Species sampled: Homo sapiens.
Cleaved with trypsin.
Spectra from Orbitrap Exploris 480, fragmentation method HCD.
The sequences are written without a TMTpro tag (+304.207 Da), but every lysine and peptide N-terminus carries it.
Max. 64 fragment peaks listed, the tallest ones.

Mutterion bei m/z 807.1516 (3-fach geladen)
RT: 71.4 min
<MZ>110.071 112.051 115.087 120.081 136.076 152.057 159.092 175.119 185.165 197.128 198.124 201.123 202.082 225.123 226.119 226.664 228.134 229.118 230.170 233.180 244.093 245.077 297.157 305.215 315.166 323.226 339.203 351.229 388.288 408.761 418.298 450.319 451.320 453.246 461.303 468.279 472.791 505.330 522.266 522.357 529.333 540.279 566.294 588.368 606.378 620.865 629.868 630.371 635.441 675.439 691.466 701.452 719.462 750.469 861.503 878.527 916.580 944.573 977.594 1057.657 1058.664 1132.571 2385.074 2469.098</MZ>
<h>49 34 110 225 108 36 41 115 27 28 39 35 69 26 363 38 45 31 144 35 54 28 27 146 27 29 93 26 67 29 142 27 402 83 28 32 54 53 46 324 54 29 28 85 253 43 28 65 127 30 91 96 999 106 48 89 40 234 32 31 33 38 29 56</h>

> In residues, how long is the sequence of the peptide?
17 residues in total.

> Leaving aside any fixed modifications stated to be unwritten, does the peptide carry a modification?
No modification to report.

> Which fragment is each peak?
{"451.320": "y1 +K", "522.357": "y2 +A", "635.441": "y3 +L", "750.469": "y4 +D", "878.527": "y5 +Q", "977.594": "y6 +V", "418.298": "b1 +I", "505.330": "b2 +S", "606.378": "b3 +T", "719.462": "b4 +L", "944.573": "b6 +PQ", "1057.657": "b7 +L", "861.503": "y5-NH3", "588.368": "b3-H2O", "701.452": "b4-H2O", "691.466": "a4", "916.580": "a6", "198.124": "int(PQ-CO)", "201.123": "int(DL-CO)", "202.082": "int(NS)", "226.119": "int(PQ)", "228.134": "int(LN)", "229.118": "int(DL)", "244.093": "int(QD)", "297.157": "int(LNS-H2O)", "315.166": "int(LNS)", "339.203": "int(LPQ)", "453.246": "int(PQLN)", "540.279": "int(PQLNS)", "305.215": "whole tag", "1058.664": "b7 iso1"}

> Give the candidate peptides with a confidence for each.
ISTLPQLNSALVQDLAK
Certainty: 99%

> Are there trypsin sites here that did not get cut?
No missed sites.

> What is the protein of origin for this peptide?
G2/mitotic-specific cyclin-B1 (CCNB1, P14635), residues 412 to 428.

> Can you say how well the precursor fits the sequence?
Theoretical m/z 807.1520; mass error -0.6 ppm.